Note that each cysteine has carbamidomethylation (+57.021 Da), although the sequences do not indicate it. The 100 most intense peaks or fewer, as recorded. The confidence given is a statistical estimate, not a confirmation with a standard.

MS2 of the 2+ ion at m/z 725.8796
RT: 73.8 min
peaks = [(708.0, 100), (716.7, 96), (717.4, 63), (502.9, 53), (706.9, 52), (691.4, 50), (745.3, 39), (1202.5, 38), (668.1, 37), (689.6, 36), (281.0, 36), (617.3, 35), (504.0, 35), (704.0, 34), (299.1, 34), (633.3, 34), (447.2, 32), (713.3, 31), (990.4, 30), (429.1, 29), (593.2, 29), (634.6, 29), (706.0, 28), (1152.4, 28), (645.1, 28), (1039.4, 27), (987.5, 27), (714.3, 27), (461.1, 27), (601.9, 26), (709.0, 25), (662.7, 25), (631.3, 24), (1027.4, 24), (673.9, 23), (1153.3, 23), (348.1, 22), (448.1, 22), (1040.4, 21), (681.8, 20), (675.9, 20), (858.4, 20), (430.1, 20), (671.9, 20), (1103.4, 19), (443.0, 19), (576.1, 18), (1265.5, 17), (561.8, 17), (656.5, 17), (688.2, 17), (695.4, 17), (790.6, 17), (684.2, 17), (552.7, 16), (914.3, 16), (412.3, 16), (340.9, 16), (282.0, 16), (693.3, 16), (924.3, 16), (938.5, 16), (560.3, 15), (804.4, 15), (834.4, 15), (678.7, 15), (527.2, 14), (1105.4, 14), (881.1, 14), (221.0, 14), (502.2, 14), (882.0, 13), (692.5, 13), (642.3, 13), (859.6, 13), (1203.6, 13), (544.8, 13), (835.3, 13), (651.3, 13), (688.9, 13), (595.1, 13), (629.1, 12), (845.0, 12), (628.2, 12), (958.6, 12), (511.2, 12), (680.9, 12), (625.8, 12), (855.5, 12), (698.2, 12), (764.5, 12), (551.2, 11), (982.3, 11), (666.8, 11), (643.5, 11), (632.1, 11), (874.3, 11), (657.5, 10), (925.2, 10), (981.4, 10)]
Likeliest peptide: TFSEQLNALVNSK
Certainty: 99%
Alternatives: n/a
Molecular formula: C63H103N17O22
Bond coverage: 7 of 12
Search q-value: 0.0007
Protein match: Apolipophorin-III (PIBRA_LOCUS7311, A0A9P0TL07)
Measured neutral mass: 1449.745 Da
Stretches of unproven order: T1-F2, S3-Q5, N11-K13
Interpreted peaks: a2 at 221.0, y3 at 348.1, y4 at 447.2, y5 at 560.3, b5-NH3 at 576.1, b5 at 593.2, y11²⁺ at 601.9, y6 at 631.3, y6 M+1 at 632.1, b6-H2O at 688.2, precursor-H2O²⁺ at 716.7, y7 at 745.3, y8 at 858.4, b8-NH3 at 874.3, b10 at 1103.4, y11 at 1202.5, y11 M+1 at 1203.6

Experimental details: Organism(s): Pieris rapae rapae. Experimental condition: health: wild-caught adult male. Enzyme used for proteolysis: trypsin. How were the spectra acquired? On Orbitrap Fusion Lumos, using CID. Expect fragment mass errors of up to 0.5 m/z.